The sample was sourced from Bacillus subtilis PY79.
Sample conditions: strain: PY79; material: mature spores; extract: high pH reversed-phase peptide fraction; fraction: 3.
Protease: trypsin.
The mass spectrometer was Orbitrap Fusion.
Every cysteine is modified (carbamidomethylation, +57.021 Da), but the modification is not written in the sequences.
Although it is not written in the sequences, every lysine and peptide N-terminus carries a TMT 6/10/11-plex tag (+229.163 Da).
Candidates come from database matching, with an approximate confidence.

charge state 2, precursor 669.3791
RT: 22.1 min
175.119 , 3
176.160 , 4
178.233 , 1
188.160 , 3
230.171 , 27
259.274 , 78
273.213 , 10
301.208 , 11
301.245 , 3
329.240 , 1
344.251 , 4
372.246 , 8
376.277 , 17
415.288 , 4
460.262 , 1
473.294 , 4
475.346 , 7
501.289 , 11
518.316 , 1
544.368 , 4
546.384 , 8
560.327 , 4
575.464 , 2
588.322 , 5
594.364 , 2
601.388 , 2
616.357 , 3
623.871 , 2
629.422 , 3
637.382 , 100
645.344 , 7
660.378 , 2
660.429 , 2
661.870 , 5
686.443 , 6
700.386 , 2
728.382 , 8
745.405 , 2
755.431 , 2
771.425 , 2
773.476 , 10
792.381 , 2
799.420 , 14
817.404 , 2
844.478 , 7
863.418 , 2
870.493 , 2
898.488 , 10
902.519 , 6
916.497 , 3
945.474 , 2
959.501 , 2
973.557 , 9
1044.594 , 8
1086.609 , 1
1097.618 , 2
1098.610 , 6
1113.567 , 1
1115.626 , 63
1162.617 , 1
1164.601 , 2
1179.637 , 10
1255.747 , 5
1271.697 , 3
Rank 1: AAESGM(ox)AVK, probability 99%
Mods: oxidation on M6 | Theoretical neutral mass: 1336.7426 Da | Mass error: +0.8 ppm | Share of listed intensity explained: 54% | Cleavages seen: 8 of 8 | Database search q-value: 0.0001 | Order not shown by the fragments: none
What each peak is:
376.28 → y1
475.35 → y2
546.38 → y3
301.21 → b1
372.25 → b2
501.29 → b3
588.32 → b4
645.34 → b5
792.38 → b6
863.42 → b7
629.42 → y4-CH4SO
686.44 → y5-CH4SO
773.48 → y6-CH4SO
902.52 → y7-CH4SO
973.56 → y8-CH4SO
728.38 → b6-CH4SO
799.42 → b7-CH4SO
898.49 → b8-CH4SO
273.21 → a1
344.25 → a2
473.29 → a3
560.33 → a4
637.38 → p-CH4SO^2
660.38 → p-H2O^2
230.17 → whole tag